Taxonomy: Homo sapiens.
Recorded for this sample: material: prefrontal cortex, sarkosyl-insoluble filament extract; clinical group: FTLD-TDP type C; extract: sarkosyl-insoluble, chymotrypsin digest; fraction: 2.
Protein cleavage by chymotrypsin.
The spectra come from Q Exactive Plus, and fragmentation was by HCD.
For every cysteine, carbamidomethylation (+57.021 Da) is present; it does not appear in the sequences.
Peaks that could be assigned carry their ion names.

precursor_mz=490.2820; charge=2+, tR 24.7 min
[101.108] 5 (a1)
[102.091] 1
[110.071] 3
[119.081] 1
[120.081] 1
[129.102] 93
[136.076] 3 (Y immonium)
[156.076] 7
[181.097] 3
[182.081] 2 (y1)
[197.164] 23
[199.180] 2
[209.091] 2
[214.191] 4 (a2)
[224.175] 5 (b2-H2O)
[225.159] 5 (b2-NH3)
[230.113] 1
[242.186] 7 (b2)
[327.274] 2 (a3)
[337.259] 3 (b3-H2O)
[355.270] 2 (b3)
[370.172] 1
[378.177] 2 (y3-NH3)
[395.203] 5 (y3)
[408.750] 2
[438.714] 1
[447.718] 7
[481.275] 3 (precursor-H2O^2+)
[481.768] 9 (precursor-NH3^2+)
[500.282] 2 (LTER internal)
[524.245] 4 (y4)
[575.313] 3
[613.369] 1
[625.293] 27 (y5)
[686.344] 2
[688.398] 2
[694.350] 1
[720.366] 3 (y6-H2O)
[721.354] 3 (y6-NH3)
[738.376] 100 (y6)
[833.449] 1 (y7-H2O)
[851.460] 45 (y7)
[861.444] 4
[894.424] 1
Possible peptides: {"KILTERGY": "99%"}
Molecular formula: C44H74N12O13 | Theoretical neutral mass: 978.5498 Da | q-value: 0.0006 | Precursor neutral mass: 978.549 Da | Residues whose order the peaks leave open: R6-G7